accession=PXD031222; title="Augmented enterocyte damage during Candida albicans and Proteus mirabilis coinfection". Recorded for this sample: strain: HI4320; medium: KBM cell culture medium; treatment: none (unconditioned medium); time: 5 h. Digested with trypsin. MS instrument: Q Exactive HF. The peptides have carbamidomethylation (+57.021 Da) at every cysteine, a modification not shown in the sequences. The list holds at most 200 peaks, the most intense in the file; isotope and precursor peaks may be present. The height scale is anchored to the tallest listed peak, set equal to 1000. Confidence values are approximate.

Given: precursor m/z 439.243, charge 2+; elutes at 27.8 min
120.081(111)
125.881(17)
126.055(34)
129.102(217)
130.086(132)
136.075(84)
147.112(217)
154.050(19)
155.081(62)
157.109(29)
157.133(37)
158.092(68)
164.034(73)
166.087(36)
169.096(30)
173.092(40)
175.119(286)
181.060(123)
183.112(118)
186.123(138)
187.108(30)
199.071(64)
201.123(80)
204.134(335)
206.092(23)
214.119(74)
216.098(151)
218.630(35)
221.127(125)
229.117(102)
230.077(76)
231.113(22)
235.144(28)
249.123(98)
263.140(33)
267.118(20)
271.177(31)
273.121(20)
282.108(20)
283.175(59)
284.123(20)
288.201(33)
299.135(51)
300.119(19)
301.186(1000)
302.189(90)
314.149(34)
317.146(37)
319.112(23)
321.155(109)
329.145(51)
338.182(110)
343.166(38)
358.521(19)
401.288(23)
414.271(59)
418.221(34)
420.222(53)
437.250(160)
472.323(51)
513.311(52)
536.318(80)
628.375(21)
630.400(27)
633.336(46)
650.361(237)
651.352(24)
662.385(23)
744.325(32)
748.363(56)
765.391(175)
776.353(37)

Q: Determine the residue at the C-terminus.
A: K (lysine).

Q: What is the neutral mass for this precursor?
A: Take the m/z, subtract 1.00728, multiply what remains by 2, and you get 876.471 Da.

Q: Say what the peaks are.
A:
147.112 → y1+ +K
204.134 → y2+ +G
301.186 → y3+ +P
414.271 → y4+ +I
662.385 → y6+ +TF
216.098 → b2+ +SQ
317.146 → b3+ +T
129.102 → y1-H2O+
130.086 → y1-NH3+
186.123 → y2-H2O+
187.108 → y2-NH3+
283.175 → y3-H2O+
199.071 → b2-NH3+
299.135 → b3-H2O+
300.119 → b3-NH3+
120.081 → F immonium
302.189 → y3+ M+1

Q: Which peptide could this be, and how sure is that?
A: SQTFIPGK (very strong)

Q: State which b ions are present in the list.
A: b2 and b3.

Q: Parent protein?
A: YcaO domain-containing protein (PMI0707, B4EVA0, Proteus mirabilis), residues 2 to 9.

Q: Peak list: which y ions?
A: y1, y2, y3, y4 and y6.

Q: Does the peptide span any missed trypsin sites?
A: Missed cleavages: none.